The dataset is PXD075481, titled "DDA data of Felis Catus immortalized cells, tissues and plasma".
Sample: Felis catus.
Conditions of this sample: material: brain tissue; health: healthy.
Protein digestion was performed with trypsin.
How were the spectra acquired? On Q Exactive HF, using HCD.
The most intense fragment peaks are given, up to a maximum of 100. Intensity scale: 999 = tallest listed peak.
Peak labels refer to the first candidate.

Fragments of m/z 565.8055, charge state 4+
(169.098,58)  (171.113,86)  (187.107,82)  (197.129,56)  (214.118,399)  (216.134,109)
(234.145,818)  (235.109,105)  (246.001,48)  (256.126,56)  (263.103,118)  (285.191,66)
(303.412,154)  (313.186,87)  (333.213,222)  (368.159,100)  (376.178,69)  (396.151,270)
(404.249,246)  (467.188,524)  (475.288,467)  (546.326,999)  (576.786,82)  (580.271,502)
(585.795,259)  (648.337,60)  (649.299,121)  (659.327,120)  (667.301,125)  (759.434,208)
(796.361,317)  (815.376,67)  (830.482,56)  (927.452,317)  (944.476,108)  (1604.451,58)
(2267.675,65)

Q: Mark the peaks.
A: [(546.326, "y(6)"), (234.145, "y(2)"), (467.188, "b(4)"), (580.271, "b(5)"), (475.288, "y(5)"), (214.118, "GGV internal"), (927.452, "b(8)"), (796.361, "b(7)-H2O"), (396.151, "b(3)"), (585.795, "b(10)++"), (404.249, "y(4)"), (333.213, "y(3)"), (759.434, "y(9)"), (667.301, "b(6)"), (649.299, "b(6)-H2O"), (659.327, "b(11)++"), (263.103, "DF internal"), (216.134, "y(2)-H2O"), (235.109, "SF internal"), (368.159, "a(3)"), (313.186, "VAAA internal"), (171.113, "VA internal"), (576.786, "b(10)-H2O++"), (187.107, "VS internal"), (169.098, "VS-H2O internal"), (830.482, "y(10)")]

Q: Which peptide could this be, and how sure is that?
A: (+42.01)-TDHALSFLKDFLAGGVAAAVSK - very strong

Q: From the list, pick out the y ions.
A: y2, y3, y4, y5, y6, y9 and y10.

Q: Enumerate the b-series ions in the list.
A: b3, b4, b5, b6, b8, b10 and b11.

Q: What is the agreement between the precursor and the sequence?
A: The theoretical value, m/z 565.8048, yields a relative error of +1.3 ppm.

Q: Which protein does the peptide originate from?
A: ADP/ATP translocase (SLC25A4, A0ABI7X1I6), residues 2 to 23.